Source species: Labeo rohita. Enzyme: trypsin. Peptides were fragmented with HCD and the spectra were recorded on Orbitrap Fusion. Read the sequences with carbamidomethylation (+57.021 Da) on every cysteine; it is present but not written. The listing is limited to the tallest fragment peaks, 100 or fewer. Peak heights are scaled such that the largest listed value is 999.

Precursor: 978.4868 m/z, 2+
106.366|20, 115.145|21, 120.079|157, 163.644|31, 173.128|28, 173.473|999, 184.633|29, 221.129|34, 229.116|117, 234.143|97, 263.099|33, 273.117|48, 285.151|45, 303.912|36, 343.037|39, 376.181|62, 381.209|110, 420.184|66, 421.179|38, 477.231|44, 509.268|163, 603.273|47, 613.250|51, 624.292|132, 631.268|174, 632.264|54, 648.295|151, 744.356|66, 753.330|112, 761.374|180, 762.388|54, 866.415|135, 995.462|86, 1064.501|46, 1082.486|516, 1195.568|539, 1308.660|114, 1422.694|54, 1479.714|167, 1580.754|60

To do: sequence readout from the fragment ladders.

The precursor ion (m/z 978.4868, charge 2+) has a neutral mass of 1954.959 Da.

y ions, from the C-terminus, starting at water plus a proton (19.018):
y2 234.143: +215.125 = a mass that would fit K + S
y3 381.209: +147.066 = F
y(n) 509.268: +128.059 = a mass that would fit Q, or A + G
y(n) 624.292: +115.024 = D
y(n) 753.330: +129.038 = E
y(n) 866.415: +113.085 = L/I
y(n) 995.462: +129.047 = E
y(n) 1082.486: +87.024 = S
y(n) 1195.568: +113.082 = L/I
y(n) 1308.660: +113.092 = L/I
y(n) 1422.694: +114.034 = N
y(n) 1479.714: +57.020 = G
y(n) 1580.754: +101.040 = T
Gap from the last y ion to MH+: 375.21 = an open gap

Reading the b ions from the N-terminus, with a proton (1.007) as the start:
b2 229.116: +228.109 = a mass that would fit D + L/I, or E + V, or M + P
b3 376.181: +147.065 = F
b4 477.231: +101.050 = T
b6 648.295: +171.064 = a mass that would fit G + N
b7 761.374: +113.079 = L/I

Reading, N- to C-terminus: [gap 228.109]FTGNLLSELED[gap 128.059]F[gap 215.125] (unresolved stretches are given as masses). L stands for leucine or isoleucine, which have the same mass.

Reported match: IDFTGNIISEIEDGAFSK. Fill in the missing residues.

228.109 = ID (calculated 228.111)
128.059 = GA (calculated 128.059)
215.125 = SK (calculated 215.127)
The whole peptide comes to 1954.952 Da, against 1954.959 measured.

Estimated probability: 0.99
Fragment ions: {"120.079": "immonium F", "229.116": "b2", "234.143": "y2", "263.099": "int(DF)", "273.117": "int(TGN)", "285.151": "int(GNI)", "376.181": "b3", "381.209": "y3", "420.184": "int(FTGN)", "477.231": "b4", "509.268": "y5", "624.292": "y6", "631.268": "b6-NH3", "648.295": "b6", "744.356": "b7-NH3", "753.330": "y7", "761.374": "b7", "866.415": "y8", "995.462": "y9", "1082.486": "y10", "1195.568": "y11", "1308.660": "y12", "1422.694": "y13", "1479.714": "y14", "1580.754": "y15"}